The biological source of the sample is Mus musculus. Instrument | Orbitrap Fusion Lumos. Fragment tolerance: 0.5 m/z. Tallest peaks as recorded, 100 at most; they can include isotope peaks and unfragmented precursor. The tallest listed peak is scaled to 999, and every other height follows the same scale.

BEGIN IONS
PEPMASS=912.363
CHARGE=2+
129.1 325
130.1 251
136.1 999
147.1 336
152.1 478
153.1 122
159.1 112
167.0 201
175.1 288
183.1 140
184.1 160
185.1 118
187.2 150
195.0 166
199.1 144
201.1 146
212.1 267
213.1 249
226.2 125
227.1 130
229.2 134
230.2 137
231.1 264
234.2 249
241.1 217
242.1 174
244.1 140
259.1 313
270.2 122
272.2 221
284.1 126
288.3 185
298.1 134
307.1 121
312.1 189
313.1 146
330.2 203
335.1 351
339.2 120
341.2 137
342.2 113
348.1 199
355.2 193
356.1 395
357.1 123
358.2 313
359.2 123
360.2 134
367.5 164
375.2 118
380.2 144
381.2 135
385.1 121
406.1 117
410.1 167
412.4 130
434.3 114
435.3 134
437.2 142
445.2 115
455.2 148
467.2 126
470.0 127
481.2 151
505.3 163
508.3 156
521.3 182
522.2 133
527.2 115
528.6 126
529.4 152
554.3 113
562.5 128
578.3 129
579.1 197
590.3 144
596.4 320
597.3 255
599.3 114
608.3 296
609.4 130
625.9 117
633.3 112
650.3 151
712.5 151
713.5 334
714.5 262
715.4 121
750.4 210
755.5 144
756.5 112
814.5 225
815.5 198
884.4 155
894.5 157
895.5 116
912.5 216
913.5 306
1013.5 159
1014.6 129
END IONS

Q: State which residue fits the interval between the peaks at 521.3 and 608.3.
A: Gap: 87.0 | Match: serine (S) | Residue mass: 87.0

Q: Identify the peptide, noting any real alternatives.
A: EENS[Phospho]GDVEEFSSVTSK, 99%

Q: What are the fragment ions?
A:
* 356.1 = b3-NH3
* 335.1 = y3
* 147.1 = y1
* 129.1 = y1-H2O
* 259.1 = b2
* 608.3 = y6
* 231.1 = a2
* 234.2 = y2
* 241.1 = b2-H2O
* 579.1 = b5-H2O
* 355.2 = b3-H2O
* 521.3 = y5
* 1013.5 = y9
* 884.4 = y8
* 755.5 = y7
* 609.4 = y6 M+1
* 1014.6 = y9 M+1
* 357.1 = b3-NH3 M+1
* 434.3 = y4

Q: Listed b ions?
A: b2.